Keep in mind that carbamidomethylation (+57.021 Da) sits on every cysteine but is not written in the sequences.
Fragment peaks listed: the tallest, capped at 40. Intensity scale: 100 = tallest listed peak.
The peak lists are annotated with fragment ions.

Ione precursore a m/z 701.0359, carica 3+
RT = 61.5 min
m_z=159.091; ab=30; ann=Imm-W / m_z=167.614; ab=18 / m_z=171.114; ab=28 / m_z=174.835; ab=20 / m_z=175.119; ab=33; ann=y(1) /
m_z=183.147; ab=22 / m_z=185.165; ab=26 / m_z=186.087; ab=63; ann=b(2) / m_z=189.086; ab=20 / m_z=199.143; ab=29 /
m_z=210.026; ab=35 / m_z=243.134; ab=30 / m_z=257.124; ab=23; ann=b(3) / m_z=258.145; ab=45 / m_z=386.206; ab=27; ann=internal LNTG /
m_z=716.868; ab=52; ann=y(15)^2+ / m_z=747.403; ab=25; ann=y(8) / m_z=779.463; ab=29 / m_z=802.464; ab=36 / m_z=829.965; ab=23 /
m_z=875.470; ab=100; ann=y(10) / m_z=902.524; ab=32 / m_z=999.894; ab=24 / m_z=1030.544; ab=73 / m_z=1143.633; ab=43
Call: ANAWLLNTGWVGAGATTGGKR (90%)
Modified residues: none | Molecular formula: C93H145N29O27 | Theoretical neutral mass: 2100.0865 Da | Error: -0.3 ppm | Intensity explained: 40% | Residues the ladder does not order: A1-N2, W4-L6, N7-V11, G12-A13, G14-K20

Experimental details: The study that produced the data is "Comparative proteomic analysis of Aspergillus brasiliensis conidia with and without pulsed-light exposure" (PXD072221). Taxon: Aspergillus brasiliensis CBS 101740. Experimental condition: strain: CBS 101740; material: conidia; treatment: untreated control; dose: 0 J/cm2. The digest was prepared with trypsin. Spectra from Q Exactive HF.